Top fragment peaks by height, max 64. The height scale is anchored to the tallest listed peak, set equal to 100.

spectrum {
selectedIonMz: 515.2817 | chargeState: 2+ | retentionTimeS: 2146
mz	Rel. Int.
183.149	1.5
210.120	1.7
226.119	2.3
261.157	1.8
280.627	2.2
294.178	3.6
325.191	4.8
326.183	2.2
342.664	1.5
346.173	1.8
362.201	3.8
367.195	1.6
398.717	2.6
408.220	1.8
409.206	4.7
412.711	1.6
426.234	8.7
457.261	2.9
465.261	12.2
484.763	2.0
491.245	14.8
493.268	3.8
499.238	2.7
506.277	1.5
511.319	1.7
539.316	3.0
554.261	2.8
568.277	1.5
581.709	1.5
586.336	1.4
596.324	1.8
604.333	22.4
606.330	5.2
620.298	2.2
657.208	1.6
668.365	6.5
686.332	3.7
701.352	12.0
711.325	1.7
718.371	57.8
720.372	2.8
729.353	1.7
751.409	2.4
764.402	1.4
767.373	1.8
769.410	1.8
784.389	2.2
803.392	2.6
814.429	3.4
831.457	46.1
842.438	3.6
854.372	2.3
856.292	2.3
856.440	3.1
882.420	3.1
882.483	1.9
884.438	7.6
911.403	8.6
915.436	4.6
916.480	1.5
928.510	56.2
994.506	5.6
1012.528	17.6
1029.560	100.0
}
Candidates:
* TPLNIETNK [0.99]
PTMs: none
Formula: C44H76N12O16
Theoretical neutral mass: 1028.5502 Da
Precursor mass error: -1.3 ppm
Protein's organism: Flavobacterium johnsoniae
Neutral mass: 1028.549 Da
Specificity: one end was not made by the enzyme
Residues whose order the peaks leave open: N8-K9
Identified fragments: y2 = 261.16 | b3-H2O = 294.18 | y3 = 362.20 | b4-H2O = 408.22 | b4-NH3 = 409.21 | b4 = 426.23 | y4 = 491.25 | precursor-H2O(2+) = 506.28 | b5 = 539.32 | y5 = 604.33 | b6 = 668.37 | y6-NH3 = 701.35 | y6 = 718.37 | b7-H2O = 751.41 | b7 = 769.41 | y7-NH3 = 814.43 | y7 = 831.46 | y8 = 928.51 | precursor = 1029.56

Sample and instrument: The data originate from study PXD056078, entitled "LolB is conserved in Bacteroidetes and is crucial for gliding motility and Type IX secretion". Derived from Flavobacterium johnsoniae. Digestion protease: trypsin. Instrument of acquisition: timsTOF Pro.